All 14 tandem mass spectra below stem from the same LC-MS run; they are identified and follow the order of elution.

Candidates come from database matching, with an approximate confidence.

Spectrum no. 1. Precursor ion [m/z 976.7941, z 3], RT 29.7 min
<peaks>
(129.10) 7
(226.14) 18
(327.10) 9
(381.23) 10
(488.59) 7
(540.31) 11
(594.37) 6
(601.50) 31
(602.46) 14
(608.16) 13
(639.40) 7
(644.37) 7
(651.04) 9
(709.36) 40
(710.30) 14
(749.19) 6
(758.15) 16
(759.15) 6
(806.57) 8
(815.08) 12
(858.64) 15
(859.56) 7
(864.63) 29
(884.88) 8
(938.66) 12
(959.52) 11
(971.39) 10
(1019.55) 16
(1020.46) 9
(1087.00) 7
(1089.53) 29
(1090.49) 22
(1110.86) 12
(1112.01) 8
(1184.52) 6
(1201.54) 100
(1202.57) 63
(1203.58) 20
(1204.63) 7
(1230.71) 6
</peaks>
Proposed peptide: ATVHGQDPPGEPTQVNVPQPCNSSNQAR
Confidence: very likely, 90%
Close rivals: none found
Chemical formula: C120H190N40O44S
Precursor error: +0.8 ppm
Taxon: Mus musculus
Order not shown by the fragments: A1-Q6, P8-E11, P12-V15, P18-R28
Explained peaks:
a4+: 381.23
b6+: 594.37
y11++: 601.50
y12++: 651.04
b7+: 709.36
b7+ iso1: 710.30
b15++: 758.15
b16++: 815.08
b17++: 864.63
y9-NH3+: 959.52
b11+: 1089.53
b11+ iso1: 1090.49
y21++: 1110.86
y11-NH3+: 1184.52
y11+: 1201.54
y11+ iso1: 1202.57

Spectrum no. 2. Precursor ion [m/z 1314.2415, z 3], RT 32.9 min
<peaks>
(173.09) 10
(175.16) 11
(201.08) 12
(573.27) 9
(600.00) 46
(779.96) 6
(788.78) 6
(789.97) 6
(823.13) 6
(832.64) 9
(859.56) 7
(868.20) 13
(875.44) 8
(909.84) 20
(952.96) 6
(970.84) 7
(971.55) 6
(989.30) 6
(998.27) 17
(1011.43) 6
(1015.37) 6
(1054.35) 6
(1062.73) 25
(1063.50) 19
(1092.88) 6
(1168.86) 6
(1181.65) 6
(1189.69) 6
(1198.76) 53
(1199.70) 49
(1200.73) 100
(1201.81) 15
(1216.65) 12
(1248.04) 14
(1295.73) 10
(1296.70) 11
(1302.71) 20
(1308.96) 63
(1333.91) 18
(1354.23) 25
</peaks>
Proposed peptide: SLVSTTSSSGSSRDSHSAMEEPTGSEASAQNGTGSPWDR
Confidence: very likely, 90%
Close rivals: none found
Chemical formula: C156H246N50O68S
Precursor error: -0.6 ppm
Taxon: Mus musculus
Order not shown by the fragments: S1-L2, V3-H16, M19-E20, P22-A27, S28-N31, G32-S35, P36-D38
Explained peaks:
a2+: 173.09
y1+: 175.16
b2+: 201.08
y4+: 573.27
b16++: 788.78
b17++: 832.64
b18++: 868.20
y8+: 875.44
y18++: 909.84
y9-H2O+: 971.55
b20++: 998.27
b21++: 1062.73
b27++: 1333.91

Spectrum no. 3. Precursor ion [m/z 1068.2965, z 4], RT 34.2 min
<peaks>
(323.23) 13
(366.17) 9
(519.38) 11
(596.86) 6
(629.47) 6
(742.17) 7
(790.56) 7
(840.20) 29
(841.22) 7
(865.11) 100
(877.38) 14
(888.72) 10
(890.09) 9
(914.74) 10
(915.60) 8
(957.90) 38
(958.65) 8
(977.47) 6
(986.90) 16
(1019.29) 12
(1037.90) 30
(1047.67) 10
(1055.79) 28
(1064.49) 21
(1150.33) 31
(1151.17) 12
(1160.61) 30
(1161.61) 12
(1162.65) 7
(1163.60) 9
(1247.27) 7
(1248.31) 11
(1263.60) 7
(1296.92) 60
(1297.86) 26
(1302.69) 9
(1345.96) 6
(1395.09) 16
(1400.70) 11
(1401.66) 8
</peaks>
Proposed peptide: VHEPPREDTVPPKPVPPVPPPTQHLQPEGDVSQQSGGSPR
Confidence: very likely, 90%
Close rivals: none found
Chemical formula: C187H293N55O60
Precursor error: +0.0 ppm
Taxon: Mus musculus
Order not shown by the fragments: V1-E3, P4-V10, P12-K13, P17-V18, P19-Q23, L25-Q26, P27-R40
Explained peaks:
b3+: 366.17
b11++: 629.47
b13++: 742.17
b14++: 790.56
b15++: 840.20
y25+++: 865.11
b24+++: 877.38
b16++: 888.72
y17++: 890.09
b26+++: 957.90
b18++: 986.90
y30+++: 1037.90
y22++: 1150.33
b10+: 1160.61
b10+ iso1: 1161.61
y24++: 1248.31
y25++: 1296.92
y37+++: 1302.69
y27++: 1395.09
y14+: 1400.70
y14+ iso1: 1401.66

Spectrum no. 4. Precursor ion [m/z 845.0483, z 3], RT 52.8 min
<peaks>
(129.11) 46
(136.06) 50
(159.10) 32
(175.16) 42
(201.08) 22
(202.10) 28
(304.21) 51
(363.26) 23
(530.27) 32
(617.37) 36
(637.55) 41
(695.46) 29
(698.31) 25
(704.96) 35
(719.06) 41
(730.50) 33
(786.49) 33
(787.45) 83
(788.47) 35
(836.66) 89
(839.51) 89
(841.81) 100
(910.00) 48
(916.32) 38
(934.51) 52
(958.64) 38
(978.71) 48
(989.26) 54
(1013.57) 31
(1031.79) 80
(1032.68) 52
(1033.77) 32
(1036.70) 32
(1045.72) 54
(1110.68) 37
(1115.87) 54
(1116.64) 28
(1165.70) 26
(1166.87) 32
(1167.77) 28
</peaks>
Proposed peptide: AEDFDHVSRESYYFGLSPEER
Confidence: near certain, 99%
Close rivals: none found
Chemical formula: C112H157N29O39
Precursor error: +1.5 ppm
Taxon: Mus musculus
Order not shown by the fragments: A1-E2, D3-D5, V7-S11, P18-E19
Explained peaks:
imm Y: 136.06
y1+: 175.16
b2+: 201.08
y2+: 304.21
y4+: 530.27
y5+: 617.37
b11++: 637.55
b18-NH3+++ or b18-H2O+++: 695.46
b6-NH3+: 698.31
b12++: 719.06
y6+: 730.50
y7+: 787.45
y7+ iso1: 788.47
y15++: 910.00
y8+: 934.51
y16++: 978.71
b19++: 1115.87

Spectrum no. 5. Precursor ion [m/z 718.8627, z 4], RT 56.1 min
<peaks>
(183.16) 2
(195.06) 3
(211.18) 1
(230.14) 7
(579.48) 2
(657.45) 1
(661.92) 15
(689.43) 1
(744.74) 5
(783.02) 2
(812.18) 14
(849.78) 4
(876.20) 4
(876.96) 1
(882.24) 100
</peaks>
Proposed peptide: TQPLSDGEVTSRSELDELQEEVVRR
Confidence: very likely, 90%
Close rivals: none found
Chemical formula: C118H198N36O47
Precursor error: +0.2 ppm
Taxon: Mus musculus
Order not shown by the fragments: T1-Q2, P3-L4, S5-R25
Explained peaks:
b2+: 230.14
y21+++: 812.18
y23+++: 882.24

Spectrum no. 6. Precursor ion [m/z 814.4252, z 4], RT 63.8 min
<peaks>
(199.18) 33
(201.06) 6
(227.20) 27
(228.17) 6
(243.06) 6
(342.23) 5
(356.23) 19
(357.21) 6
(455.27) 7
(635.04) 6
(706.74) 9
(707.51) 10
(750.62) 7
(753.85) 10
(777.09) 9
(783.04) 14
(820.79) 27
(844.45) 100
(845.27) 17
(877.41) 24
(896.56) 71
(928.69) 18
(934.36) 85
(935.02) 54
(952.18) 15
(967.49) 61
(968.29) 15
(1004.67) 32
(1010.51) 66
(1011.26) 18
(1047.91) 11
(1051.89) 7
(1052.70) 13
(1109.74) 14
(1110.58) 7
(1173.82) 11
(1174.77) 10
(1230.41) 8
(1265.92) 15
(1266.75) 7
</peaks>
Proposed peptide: LLEVNGVALQDAEHHEAVEALRGAGAAVQMR
Confidence: very likely, 90%
Close rivals: none found
Chemical formula: C138H228N44O45S
Precursor error: +2.8 ppm
Taxon: Mus musculus
Order not shown by the fragments: A12-E13, H14-E16, A17-R31
Explained peaks:
a2+: 199.18
b2+: 227.20
b3+: 356.23
b3+ iso1: 357.21
b4+: 455.27
y18+++: 635.04
b7-H2O+: 707.51
y15++: 750.62
y22+++: 783.04
y23+++: 820.79
y24+++: 844.45
y25+++: 877.41
y26+++: 896.56
y27+++: 934.36
y18++: 952.18
y28+++: 967.49
y29+++: 1010.51
y30+++: 1047.91
y20++: 1051.89
y21++: 1109.74
y22++: 1173.82
y23++: 1230.41
y24++: 1265.92

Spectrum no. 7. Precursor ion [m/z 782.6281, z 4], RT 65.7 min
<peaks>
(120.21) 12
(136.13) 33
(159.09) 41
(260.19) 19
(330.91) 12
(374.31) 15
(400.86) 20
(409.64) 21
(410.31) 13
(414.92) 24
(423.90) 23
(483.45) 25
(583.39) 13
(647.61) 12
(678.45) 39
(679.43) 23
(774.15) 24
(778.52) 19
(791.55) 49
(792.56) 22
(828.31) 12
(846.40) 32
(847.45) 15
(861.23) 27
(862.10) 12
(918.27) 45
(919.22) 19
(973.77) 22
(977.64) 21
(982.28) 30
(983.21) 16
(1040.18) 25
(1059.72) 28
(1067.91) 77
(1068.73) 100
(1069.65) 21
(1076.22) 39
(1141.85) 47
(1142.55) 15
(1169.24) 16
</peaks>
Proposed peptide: HKDGSYSAFGDQNGEREGNTWLTAFVLK
Confidence: very likely, 90%
Close rivals: none found
Chemical formula: C138H203N39O45
Precursor error: +1.2 ppm
Order not shown by the fragments: H1-A8, G10-D11, G14-T20, T23-V26, L27-K28
Explained peaks:
imm F: 120.21
imm Y: 136.13
imm W: 159.09
y2+: 260.19
a4+: 410.31
b8++: 423.90
b11++: 583.39
b12++: 647.61
y6+: 678.45
y6+ iso1: 679.43
prec-H2O++++: 778.52
y7+: 791.55
y7+ iso1: 792.56
b8-H2O+: 828.31
b8+: 846.40
b8+ iso1: 847.45
y15++: 861.23
y16++: 918.27
y8+: 977.64
y17++: 982.28
y19++: 1067.91
b20++: 1076.22
y20++: 1141.85
b21++: 1169.24

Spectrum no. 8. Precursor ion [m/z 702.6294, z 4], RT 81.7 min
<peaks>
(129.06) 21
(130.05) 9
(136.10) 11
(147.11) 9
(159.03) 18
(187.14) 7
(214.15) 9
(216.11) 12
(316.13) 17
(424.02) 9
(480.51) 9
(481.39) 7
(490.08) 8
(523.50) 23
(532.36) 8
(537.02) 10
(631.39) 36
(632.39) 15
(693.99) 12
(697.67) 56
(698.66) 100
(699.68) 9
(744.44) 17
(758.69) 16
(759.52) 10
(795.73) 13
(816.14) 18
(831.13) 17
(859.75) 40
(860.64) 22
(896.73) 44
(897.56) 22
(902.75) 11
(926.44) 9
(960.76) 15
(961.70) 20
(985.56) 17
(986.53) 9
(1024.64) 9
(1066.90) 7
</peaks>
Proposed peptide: QIEHLKDLISDWESKGALLGEINAK
Confidence: very likely, 90%
Close rivals: none found
Chemical formula: C125H203N33O40
Precursor error: +0.7 ppm
Taxon: Mus musculus
Order not shown by the fragments: Q1-I9, W12-K15, G16-L18, G20-A24
Explained peaks:
y1-H2O+: 129.06
y1+: 147.11
imm W: 159.03
a2+: 214.15
y6++: 316.13
b13+++ or b9-H2O++: 537.02
y6+: 631.39
y6+ iso1: 632.39
y7+: 744.44
y14++: 758.69
y15++: 816.14
y16++: 859.75
y10+: 985.56
y10+ iso1: 986.53

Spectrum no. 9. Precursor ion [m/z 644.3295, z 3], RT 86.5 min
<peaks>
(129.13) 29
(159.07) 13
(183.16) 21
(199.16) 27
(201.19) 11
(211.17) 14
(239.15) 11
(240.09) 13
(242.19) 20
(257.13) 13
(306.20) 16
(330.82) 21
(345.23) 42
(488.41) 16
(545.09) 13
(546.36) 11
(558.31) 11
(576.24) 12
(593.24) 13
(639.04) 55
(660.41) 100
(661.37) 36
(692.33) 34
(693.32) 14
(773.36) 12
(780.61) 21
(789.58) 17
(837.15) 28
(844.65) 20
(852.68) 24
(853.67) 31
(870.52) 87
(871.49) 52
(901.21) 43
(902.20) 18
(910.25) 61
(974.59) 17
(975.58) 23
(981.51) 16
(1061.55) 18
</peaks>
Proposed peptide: WFGSDVLQQPLPSMPTK
Confidence: very likely, 90%
Close rivals: none found
Chemical formula: C89H135N21O25S
Precursor error: +0.4 ppm
Taxon: Mus musculus
Order not shown by the fragments: W1-D5, L7-Q9, P12-M14, P15-K17
Explained peaks:
y1-H2O+: 129.13
imm W: 159.07
a2+: 306.20
y6++: 330.82
y3+: 345.23
y5-NH3+: 546.36
b5+: 593.24
y6+: 660.41
y6+ iso1: 661.37
b6+: 692.33
b6+ iso1: 693.32
y7+: 773.36
y8+: 870.52
y8+ iso1: 871.49
y9-NH3+: 981.51
b9+: 1061.55

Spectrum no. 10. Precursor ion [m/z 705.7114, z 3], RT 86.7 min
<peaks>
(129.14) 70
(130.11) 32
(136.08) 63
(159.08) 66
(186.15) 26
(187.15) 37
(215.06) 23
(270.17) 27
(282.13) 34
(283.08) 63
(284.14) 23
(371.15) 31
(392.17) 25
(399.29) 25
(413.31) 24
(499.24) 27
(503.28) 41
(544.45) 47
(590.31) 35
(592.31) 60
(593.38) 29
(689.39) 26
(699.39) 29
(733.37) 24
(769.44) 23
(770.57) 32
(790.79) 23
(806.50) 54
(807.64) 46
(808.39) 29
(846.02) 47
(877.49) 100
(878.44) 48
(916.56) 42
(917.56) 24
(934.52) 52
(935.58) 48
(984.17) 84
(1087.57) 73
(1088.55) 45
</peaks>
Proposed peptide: VSLVLEQMQPLGMVSPASTK
Confidence: very likely, 90%
Close rivals: none found
Chemical formula: C92H159N23O29S2
Precursor error: +0.4 ppm
Taxon: Mus musculus
Order not shown by the fragments: V1-S2, L3-V4, L5-Q7, M8-Q9, P10-L11, G12-M13, P16-S18, T19-K20
Explained peaks:
y1-H2O+: 129.14
a2+: 159.08
b2+: 187.15
b3-H2O+: 282.13
b4+: 399.29
y5+: 503.28
y11++: 544.45
y6+: 590.31
y7+: 689.39
b7+: 769.44
y9+: 877.49
y9+ iso1: 878.44
b18++: 934.52
y11+: 1087.57
y11+ iso1: 1088.55

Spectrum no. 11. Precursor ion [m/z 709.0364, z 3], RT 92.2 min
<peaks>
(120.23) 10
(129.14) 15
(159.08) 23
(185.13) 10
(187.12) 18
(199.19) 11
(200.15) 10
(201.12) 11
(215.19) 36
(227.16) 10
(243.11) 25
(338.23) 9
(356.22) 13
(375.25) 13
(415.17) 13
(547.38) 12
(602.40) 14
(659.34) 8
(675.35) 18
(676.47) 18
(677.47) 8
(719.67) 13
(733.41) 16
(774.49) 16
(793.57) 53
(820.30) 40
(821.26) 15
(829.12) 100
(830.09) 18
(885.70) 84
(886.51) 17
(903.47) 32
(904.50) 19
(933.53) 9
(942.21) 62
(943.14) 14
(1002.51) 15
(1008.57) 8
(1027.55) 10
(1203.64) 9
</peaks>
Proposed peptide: ELLLAFSRDFLSGEGDLSR
Confidence: near certain, 99%
Close rivals: none found
Chemical formula: C94H149N25O31
Precursor error: +1.1 ppm
Taxon: Mus musculus
Order not shown by the fragments: E1-L2, F6-S7, R8-F10, G13-E14, G15-D16, L17-R19
Explained peaks:
imm F: 120.23
a2+: 215.19
b2+: 243.11
b3-H2O+: 338.23
b3+: 356.22
y3+: 375.25
y5+: 547.38
y7+: 733.41
b7+: 774.49
y14++: 793.57
y8+: 820.30
y8+ iso1: 821.26
y15++: 829.12
y16++: 885.70
y9+: 933.53
y17++: 942.21
b9-H2O+: 1027.55

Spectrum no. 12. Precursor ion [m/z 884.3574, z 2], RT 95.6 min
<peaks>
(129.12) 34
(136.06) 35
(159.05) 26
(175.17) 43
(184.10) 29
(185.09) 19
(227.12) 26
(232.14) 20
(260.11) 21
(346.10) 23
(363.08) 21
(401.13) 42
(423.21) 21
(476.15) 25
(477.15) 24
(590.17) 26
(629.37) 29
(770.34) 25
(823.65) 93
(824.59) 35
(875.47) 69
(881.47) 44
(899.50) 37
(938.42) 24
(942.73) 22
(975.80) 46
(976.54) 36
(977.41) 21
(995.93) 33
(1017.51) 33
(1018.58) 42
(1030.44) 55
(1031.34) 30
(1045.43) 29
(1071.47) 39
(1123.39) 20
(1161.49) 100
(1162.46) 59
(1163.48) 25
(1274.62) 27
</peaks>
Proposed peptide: QMCMIMMEMTDFTR
Confidence: near certain, 99%
Close rivals: none found
Chemical formula: C71H118N18O22S6
Precursor error: +0.6 ppm
Order not shown by the fragments: Q1-M2, M9-D11, F12-T13
Explained peaks:
y1+: 175.17
a2+: 232.14
b2+: 260.11
b3-NH3+: 346.10
b3+: 363.08
y3+: 423.21
b4-H2O+: 476.15
b5-NH3+: 590.17
y6+: 770.34
prec-H2O++: 875.47
y7+: 899.50
y8+: 1030.44
y8+ iso1: 1031.34
y9+: 1161.49
y9+ iso1: 1162.46
y10+: 1274.62

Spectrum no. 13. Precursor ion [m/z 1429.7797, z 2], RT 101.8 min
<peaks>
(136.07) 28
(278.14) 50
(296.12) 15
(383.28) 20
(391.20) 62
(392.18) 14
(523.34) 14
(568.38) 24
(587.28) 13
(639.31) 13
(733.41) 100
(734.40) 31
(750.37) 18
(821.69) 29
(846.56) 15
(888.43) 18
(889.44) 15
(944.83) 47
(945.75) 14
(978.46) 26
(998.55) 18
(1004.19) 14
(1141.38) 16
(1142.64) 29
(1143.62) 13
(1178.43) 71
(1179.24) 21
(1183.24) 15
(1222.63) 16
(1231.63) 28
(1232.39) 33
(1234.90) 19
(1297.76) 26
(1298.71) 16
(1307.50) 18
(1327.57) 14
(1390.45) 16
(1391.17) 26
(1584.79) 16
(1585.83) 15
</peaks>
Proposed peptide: YNILPVADGKAPFALQVNTLPLNFDK
Confidence: very likely, 90%
Close rivals: none found
Chemical formula: C134H208N32O37
Precursor error: +2.5 ppm
Taxon: Mus musculus
Order not shown by the fragments: Y1-N2, P5-A11, P12-T19, P21-L22, N23-K26
Explained peaks:
b2+: 278.14
b3+: 391.20
b3+ iso1: 392.18
y4+: 523.34
y6+: 733.41
y6+ iso1: 734.40
y7+: 846.56
b11+: 1142.64
b11+ iso1: 1143.62
y22++: 1178.43
b12-NH3+: 1222.63
y23++: 1234.90

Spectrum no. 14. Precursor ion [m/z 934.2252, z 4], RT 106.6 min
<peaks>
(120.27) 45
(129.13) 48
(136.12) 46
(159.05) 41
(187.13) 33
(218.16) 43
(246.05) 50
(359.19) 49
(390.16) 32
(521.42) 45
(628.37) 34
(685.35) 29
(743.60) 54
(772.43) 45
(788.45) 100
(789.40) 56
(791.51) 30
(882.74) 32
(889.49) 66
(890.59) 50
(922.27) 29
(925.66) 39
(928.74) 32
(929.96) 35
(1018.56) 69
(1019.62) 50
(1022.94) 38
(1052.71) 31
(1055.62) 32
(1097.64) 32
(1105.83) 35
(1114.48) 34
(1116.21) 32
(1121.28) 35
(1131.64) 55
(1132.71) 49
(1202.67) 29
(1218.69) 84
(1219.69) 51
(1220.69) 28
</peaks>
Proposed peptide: NMLEGASAGFLKPTGLFAGQGGSGPGLSLETPGIMGWK
Confidence: very likely, 90%
Close rivals: none found
Chemical formula: C167H261N43O50S2
Precursor error: +2.0 ppm
Taxon: Mus musculus
Order not shown by the fragments: N1-M2, E4-G24, P25-L27, P32-I34, G36-K38
Explained peaks:
imm F: 120.27
y1-H2O+: 129.13
imm W: 159.05
a2+: 218.16
b2+: 246.05
b3+: 359.19
y3+: 390.16
y4+: 521.42
b7-H2O+: 685.35
y14++: 743.60
y7+: 788.45
y7+ iso1: 789.40
y8+: 889.49
prec-H2O++++: 929.96
y9+: 1018.56
y9+ iso1: 1019.62
y10+: 1131.64
y10+ iso1: 1132.71
y11+: 1218.69

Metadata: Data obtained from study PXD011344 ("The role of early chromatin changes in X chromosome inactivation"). Sample origin: Mus musculus. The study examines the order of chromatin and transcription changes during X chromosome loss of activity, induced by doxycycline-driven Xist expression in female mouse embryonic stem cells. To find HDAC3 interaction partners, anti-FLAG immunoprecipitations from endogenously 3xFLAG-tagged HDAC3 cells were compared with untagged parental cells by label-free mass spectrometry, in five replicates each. The sample: strain: TX1072 female embryonic stem cell line or derived clone; material: embryonic stem cell nuclear extract; extract: anti-FLAG immunoprecipitation, on-bead digest. Proteolysis: trypsin. Instrument = Orbitrap Fusion; fragmentation = HCD. Low-resolution MS/MS; allow 0.5 m/z on fragment masses.